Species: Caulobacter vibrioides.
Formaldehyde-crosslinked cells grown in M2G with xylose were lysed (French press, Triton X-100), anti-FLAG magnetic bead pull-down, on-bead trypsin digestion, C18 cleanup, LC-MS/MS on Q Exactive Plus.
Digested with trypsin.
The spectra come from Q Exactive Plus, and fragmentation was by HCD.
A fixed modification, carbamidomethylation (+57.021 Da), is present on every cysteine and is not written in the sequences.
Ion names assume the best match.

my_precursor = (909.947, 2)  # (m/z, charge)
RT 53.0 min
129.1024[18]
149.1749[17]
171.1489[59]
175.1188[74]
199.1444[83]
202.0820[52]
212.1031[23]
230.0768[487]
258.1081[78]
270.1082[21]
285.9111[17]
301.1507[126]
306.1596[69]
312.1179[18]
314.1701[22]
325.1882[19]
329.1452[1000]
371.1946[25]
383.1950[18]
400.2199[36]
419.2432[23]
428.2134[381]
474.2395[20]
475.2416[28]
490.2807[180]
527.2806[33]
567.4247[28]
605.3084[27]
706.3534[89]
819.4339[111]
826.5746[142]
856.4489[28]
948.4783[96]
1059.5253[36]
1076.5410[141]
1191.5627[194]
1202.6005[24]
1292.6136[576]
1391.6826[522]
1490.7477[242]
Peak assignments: 175.1188 y1, 306.1596 y2, 419.2432 y3, 490.2807 y4, 605.3084 y5, 706.3534 y6, 819.4339 y7, 948.4783 y8, 1076.5410 y9, 1191.5627 y10, 1292.6136 y11, 1391.6826 y12, 1490.7477 y13, 230.0768 b2, 329.1452 b3, 428.2134 b4, 527.2806 b5, 312.1179 b3-NH3, 202.0820 a2, 301.1507 a3, 400.2199 a4, 171.1489 int VV-CO, 199.1444 int VV, 258.1081 int QE, 314.1701 int DVV, 371.1946 int QEL
Candidate peptides: {"NDVVVTDQELTDAIMR": "99%"}
Mods: none
Calculated mass: 1817.8829 Da
Backbone bonds with an ion: 14 of 15
From protein: Trigger factor (tig, B8GX17)
Measured neutral mass: 1817.879 Da